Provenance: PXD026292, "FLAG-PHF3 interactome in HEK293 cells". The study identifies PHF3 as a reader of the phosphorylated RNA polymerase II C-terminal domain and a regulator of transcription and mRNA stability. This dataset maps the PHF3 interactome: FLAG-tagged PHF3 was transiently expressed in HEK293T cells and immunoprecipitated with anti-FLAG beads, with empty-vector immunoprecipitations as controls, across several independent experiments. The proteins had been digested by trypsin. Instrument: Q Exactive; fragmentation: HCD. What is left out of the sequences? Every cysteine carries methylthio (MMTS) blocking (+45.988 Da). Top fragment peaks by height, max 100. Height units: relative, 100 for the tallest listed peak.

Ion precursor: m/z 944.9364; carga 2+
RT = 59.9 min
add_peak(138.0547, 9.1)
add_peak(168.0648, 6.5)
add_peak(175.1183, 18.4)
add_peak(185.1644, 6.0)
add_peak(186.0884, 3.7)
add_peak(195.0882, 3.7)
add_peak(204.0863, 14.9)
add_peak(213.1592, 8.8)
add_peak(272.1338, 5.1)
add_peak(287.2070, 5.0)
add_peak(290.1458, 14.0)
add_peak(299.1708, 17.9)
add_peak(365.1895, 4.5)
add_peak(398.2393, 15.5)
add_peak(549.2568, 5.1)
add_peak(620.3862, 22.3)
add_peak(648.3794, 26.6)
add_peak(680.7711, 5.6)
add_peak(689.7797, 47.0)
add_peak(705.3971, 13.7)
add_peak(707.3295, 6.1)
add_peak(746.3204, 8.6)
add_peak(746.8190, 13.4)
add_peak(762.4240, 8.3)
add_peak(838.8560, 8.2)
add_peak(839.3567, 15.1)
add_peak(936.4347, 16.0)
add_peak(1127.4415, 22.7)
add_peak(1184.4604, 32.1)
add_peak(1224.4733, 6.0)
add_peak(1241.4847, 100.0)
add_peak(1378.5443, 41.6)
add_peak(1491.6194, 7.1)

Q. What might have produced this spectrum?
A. VLGQLHGGPSSCSATGTN(deam)R
Assignment confidence: high
Competing matches: none

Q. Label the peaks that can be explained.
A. y1 (175.1183), y2 (290.1458), y5 (549.2568), y7 (707.3295), y11 (1127.4415), y12 (1184.4604), y13 (1241.4847), y14 (1378.5443), y14^2 (689.7797), y15 (1491.6194), y15^2 (746.3204), y17^2 (838.8560), b2 (213.1592), b4 (398.2393), b6 (648.3794), b7 (705.3971), b8 (762.4240), y2-H2O (272.1338), y14-H2O^2 (680.7711), a2 (185.1644), a6 (620.3862), internal GQ (186.0884), internal HG (195.0882), internal LGQ (299.1708), internal LHGG (365.1895), y15^2 iso1 (746.8190), y17^2 iso1 (839.3567)

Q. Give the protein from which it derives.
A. Protease 1 (P15636, Achromobacter lyticus), residues 410 to 428.

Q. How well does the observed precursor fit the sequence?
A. +0.8 ppm, based on a calculated m/z of 944.9356.

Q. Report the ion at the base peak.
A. m/z 1241.4847 is identified as y13, representing the last 13 residues (GGPSSCSATGTNR), charge 1+.